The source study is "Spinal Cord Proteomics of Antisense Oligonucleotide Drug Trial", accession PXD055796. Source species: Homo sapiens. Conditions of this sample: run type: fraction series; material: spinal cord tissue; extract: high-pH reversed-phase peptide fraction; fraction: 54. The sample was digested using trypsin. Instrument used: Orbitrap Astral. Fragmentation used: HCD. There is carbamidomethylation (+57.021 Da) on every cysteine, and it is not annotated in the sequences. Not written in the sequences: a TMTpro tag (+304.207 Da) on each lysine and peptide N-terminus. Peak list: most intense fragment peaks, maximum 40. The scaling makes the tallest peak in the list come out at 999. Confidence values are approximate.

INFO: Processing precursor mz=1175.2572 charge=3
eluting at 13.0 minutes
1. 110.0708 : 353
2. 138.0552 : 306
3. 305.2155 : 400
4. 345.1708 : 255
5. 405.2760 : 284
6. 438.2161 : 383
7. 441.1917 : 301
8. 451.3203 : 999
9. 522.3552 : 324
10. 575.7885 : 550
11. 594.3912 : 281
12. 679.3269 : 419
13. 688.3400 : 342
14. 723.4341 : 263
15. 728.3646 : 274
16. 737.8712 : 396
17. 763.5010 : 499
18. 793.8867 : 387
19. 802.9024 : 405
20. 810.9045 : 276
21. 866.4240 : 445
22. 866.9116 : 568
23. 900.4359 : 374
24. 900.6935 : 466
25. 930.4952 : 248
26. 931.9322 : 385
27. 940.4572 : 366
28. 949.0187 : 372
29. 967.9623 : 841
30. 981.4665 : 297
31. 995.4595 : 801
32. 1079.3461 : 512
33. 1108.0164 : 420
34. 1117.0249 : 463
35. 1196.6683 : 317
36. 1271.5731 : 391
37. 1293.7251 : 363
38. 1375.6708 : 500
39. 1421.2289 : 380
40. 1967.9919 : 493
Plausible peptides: no confident match